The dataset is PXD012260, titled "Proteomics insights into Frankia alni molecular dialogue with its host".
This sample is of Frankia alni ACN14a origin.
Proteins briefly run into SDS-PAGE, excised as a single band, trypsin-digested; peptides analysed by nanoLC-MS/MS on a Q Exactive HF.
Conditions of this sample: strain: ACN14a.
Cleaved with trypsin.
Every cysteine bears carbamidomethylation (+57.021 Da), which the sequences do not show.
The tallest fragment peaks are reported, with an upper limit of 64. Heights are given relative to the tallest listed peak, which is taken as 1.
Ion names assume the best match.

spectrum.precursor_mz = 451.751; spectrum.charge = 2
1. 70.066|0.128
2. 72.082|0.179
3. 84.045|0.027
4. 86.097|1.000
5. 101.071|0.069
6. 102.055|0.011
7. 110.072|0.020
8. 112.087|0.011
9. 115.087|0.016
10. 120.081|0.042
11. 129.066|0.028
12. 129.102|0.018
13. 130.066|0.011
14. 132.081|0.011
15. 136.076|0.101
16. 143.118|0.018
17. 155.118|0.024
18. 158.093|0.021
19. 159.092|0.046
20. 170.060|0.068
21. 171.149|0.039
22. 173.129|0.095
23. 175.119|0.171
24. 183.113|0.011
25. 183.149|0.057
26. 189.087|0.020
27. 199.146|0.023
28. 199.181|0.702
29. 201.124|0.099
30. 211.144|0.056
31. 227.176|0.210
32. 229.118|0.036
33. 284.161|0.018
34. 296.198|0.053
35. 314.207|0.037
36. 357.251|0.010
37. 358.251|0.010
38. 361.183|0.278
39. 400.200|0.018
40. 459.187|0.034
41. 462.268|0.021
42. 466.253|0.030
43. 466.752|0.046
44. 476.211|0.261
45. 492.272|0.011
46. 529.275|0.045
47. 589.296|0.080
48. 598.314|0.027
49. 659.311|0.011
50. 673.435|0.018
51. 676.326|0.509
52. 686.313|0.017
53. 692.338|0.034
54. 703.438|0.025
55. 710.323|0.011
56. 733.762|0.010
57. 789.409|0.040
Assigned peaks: {"y1": 175.119, "y3": 361.183, "y4": 476.211, "y5": 589.296, "y6": 676.326, "y7": 789.409, "b2": 227.176, "b3": 314.207, "y1-NH3": 158.093, "y4-NH3": 459.187, "b3-H2O": 296.198, "a2": 199.181, "LS-CO internal": 173.129, "LS-H2O internal": 183.113, "LS internal": 201.124, "ID internal": 229.118, "imm E-H2O": 84.045, "imm L/I": 86.097, "imm E": 102.055, "imm R-NH3": 112.087}
Peptide call: LLSIDGER
Probability: 0.99
PTMs: none
Calculated mass: 901.4869 Da
Bonds covered: 6 of 7
Protein's organism: Frankia alni
Neutral mass: 901.487 Da